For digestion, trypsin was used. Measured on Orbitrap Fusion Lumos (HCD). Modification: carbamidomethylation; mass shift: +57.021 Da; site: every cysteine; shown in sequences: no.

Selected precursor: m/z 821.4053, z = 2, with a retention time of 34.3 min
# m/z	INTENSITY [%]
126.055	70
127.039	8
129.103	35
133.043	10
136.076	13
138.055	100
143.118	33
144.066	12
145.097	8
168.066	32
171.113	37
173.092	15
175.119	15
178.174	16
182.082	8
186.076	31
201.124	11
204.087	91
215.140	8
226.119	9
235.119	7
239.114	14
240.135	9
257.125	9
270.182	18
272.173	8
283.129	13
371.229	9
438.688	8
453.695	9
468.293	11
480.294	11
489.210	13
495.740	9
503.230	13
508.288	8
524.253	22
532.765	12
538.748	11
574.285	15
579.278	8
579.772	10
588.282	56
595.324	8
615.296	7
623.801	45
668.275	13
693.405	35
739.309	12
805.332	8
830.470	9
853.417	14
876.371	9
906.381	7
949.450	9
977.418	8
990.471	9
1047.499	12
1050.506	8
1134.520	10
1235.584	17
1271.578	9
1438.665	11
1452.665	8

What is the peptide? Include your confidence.
AVVTHSSGNHGQALTY (confidence 99%)

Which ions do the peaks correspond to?
588.282: b12++, 623.801: b13++, 171.113: b2, 143.118: a2, 524.253: b11++, 270.182: b3, 853.417: b9, 283.129: y2, 136.076: Imm-Y, 1047.499: b11, 480.294: a5, 1134.520: y11, 579.772: b12-NH3++, 990.471: b10, 257.125: int. GQA, 495.740: b10++, 1271.578: y12, 371.229: b4, 508.288: b5, 579.278: b12-H2O++, 595.324: b6, 182.082: y1

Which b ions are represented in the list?
b2, b3, b4, b5, b6, b9, b10, b11, b12 and b13.

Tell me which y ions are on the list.
y1, y2, y11 and y12.